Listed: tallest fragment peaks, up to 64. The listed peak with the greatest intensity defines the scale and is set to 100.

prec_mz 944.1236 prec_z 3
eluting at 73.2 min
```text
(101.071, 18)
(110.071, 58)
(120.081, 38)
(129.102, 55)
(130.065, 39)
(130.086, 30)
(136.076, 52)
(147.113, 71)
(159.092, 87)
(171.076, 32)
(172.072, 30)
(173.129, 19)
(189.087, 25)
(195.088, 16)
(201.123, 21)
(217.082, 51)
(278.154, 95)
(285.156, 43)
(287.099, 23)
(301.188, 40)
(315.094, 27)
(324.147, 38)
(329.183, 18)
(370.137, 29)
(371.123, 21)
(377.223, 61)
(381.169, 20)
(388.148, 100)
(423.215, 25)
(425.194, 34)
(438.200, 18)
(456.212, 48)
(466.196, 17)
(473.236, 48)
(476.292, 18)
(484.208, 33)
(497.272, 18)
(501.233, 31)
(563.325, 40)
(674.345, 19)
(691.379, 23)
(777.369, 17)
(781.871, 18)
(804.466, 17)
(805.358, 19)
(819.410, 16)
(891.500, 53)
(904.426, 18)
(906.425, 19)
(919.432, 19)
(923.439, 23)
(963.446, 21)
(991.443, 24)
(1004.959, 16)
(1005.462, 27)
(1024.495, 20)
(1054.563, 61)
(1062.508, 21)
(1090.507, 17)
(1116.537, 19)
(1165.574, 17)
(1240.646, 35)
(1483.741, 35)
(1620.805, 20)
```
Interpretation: TDNGIVWHTWHGWWYSLQSVVMK - 99%
Formula: C134H184N34O33S
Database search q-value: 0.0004
Ion assignments: immonium Q 101.071, immonium H 110.071, y(1)-H2O 129.102, y(1)-NH3 130.086, immonium Y 136.076, y(1) 147.113, immonium W 159.092, internal-NG 172.072, internal-SL-CO 173.129, a(2) 189.087, internal-HG 195.088, internal-SL 201.123, b(2) 217.082, y(2) 278.154, internal-NGI 285.156, internal-DNG 287.099, internal-WH 324.147, internal-SLQ 329.183, b(4)-H2O 370.137, b(4)-NH3 371.123, y(3) 377.223, internal-WHG 381.169, b(4) 388.148, internal-VWH 423.215, internal-WHT 425.194, a(5) 473.236, y(4) 476.292, b(5)-NH3 484.208, b(5) 501.233, y(5) 563.325, y(6) 691.379, y(7) 804.466, y(8) 891.500, b(8) 923.439, b(16)-H2O++ 1004.959, b(16)-H2O++ isotope 1005.462, b(9) 1024.495, y(9) 1054.563, y(18)++ 1165.574, y(10) 1240.646, y(12) 1483.741, y(13) 1620.805

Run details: organism=Zalophus californianus. Conditions of this sample: material: plasma, undepleted. Proteins were digested with trypsin. Measured on Orbitrap Fusion Lumos.